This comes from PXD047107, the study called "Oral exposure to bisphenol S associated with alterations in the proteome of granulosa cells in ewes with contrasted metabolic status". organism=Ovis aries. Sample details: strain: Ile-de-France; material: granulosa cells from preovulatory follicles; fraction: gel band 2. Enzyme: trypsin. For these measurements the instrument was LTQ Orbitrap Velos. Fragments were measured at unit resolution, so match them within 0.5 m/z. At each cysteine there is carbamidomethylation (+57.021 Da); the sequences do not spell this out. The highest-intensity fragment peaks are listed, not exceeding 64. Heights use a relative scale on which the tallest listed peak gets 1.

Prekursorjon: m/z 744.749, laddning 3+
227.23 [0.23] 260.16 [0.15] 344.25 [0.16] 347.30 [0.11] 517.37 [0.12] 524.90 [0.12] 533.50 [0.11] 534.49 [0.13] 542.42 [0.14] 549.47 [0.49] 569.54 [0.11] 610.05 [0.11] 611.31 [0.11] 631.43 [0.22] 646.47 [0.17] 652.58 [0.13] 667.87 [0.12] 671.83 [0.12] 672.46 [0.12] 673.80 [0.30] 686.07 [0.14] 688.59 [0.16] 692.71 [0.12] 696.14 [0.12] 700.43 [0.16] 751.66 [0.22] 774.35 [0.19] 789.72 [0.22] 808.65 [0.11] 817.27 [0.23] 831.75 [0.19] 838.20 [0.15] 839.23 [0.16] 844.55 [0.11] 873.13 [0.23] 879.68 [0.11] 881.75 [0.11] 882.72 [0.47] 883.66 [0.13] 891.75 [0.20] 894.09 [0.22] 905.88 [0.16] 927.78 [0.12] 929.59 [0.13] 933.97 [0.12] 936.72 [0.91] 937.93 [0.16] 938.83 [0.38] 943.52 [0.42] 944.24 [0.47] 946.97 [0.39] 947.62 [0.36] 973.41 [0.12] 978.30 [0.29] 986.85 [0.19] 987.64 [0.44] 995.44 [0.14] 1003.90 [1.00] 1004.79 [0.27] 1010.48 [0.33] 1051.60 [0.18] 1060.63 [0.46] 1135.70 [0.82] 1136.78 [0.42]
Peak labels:
- y2, 260.16
- y3, 347.30
- y9++, 524.90
- y14++, 789.72
- y15++, 882.72
- y16++, 946.97
- y17++, 1003.90
- b2, 227.23
- b14++, 844.55
- b15++, 894.09
- b16++, 943.52
Likeliest peptide: ILIEWLETDARDLPVVSKL with a sodium ion in place of a proton (+21.982 Da); the site is not settled (confidence 0.90)
Measured neutral mass: 2231.225 Da